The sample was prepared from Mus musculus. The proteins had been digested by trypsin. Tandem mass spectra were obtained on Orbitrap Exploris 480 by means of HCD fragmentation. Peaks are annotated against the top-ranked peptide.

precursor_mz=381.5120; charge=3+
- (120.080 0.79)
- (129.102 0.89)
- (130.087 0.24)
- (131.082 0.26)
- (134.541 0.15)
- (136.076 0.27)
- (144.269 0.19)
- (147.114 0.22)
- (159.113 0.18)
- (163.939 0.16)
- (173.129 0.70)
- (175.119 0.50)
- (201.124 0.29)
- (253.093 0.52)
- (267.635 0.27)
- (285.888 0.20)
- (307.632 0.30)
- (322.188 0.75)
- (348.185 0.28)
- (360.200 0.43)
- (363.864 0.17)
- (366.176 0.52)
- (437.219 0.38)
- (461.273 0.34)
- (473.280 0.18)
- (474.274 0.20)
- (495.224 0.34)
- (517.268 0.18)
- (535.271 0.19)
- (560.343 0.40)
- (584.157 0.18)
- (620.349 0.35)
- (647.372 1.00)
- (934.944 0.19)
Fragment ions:
y(1) +R: 175.12
y(2) +F: 322.19
y(3) +D: 437.22
y(4)^2 +P: 267.64
b(2) +DH: 253.09
b(3) +L: 366.18
b(4) +E: 495.22
imm. F: 120.08
Sequences that fit:
- DHLENPDFR (confidence 0.99)
Modified residues: none | Mass error: -0.9 ppm | Cleavages seen: 7 of 8 | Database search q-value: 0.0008 | Protein match: 1-phosphatidylinositol 4,5-bisphosphate phosphodiesterase gamma-2 (Plcg2, Q8CIH5) | Protein positions: 945-953 | Observed mass: 1141.514 Da | Order taken from the database: D1-H2